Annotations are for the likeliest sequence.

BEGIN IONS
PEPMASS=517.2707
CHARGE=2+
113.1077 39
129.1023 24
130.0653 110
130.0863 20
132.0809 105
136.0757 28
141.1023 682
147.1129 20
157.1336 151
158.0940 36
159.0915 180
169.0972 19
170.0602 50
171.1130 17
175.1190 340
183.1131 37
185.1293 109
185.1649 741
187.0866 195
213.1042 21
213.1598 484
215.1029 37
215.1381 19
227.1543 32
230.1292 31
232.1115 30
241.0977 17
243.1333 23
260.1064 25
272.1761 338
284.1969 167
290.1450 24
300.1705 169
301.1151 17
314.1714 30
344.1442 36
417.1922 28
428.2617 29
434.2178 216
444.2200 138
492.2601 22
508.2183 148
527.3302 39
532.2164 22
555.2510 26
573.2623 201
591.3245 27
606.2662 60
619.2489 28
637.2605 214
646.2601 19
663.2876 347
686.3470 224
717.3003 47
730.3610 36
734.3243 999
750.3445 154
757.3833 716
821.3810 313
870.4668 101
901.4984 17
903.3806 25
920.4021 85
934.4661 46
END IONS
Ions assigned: {"175.1190": "y1", "290.1450": "y2", "508.2183": "y4", "637.2605": "y5", "750.3445": "y6", "821.3810": "y7", "934.4661": "y8", "213.1598": "b2", "284.1969": "b3", "158.0940": "y1-NH3", "444.2200": "y4-CH4SO", "573.2623": "y5-CH4SO", "619.2489": "y5-H2O", "686.3470": "y6-CH4SO", "757.3833": "y7-CH4SO", "870.4668": "y8-CH4SO", "185.1649": "a2", "314.1714": "int. ALE"}
Sequence: VLALEAM(ox)DR
Match probability: 0.99
Could also be: none found
Modified residues: oxidation on M7
Chemical formula: C43H76N12O15S
Calculated monoisotopic mass: 1032.5274 Da
Precursor error: -0.5 ppm
Intensity explained: 47%
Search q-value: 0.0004
Order taken from the database: A6-M7

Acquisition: Species listed for the study: Spodoptera frugiperda and Trichoplusia ni. Conditions of this sample: strain: Sf21; material: cells; extract: tryptic peptides, high pH reversed-phase prefractionated; method: MaxQuant Andromeda peak list, HCD FTMS. Protease: trypsin. Fragment m/z values are singly charged equivalents where a charge could be assigned, and as recorded otherwise.